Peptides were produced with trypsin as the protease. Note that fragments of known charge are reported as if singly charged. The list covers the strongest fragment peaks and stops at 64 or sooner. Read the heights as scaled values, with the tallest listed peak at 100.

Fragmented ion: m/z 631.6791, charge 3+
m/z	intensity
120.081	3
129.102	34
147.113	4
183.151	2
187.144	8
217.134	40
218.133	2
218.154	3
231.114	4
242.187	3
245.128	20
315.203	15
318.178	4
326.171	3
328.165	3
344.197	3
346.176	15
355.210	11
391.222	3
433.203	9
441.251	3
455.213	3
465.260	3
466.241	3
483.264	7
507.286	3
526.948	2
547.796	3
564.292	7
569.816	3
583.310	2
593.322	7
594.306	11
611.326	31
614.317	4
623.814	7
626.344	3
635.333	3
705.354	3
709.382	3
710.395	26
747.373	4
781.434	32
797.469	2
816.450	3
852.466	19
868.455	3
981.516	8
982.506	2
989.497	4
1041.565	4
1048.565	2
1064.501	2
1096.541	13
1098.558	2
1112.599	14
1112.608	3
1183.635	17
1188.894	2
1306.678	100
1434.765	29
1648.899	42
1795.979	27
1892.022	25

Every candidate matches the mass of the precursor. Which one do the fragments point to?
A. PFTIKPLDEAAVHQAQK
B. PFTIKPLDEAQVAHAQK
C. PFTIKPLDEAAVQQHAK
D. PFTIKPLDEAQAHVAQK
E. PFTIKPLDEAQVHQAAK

Option: C; peptide: PFTIKPLDEAAVQQHAK.

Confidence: firm
Fragment ions: 120.08 [imm(F)]; 129.10 [y1-H2O]; 147.11 [y1]; 217.13 [a2]; 218.15 [y2]; 242.19 [internal-IK]; 245.13 [b2]; 318.18 [a3]; 326.17 [internal-PLD]; 328.17 [b3-H2O]; 346.18 [b3]; 355.21 [y3]; 391.22 [y7++]; 441.25 [b4-H2O]; 455.21 [internal-PLDE]; 465.26 [y4-H2O]; 466.24 [y4-NH3]; 483.26 [y4]; 547.80 [b10-H2O++]; 583.31 [b11-H2O++]; 594.31 [y5-NH3]; 611.33 [y5]; 709.38 [y13-NH3++]; 710.40 [y6]; 781.43 [y7]; 816.45 [y15-NH3++]; 852.47 [y8]; 981.52 [y9]; 1041.57 [b9]; 1096.54 [y10]; 1112.60 [b10]; 1183.64 [b11]; 1306.68 [y12]; 1434.77 [y13]; 1648.90 [y15]; 1795.98 [y16]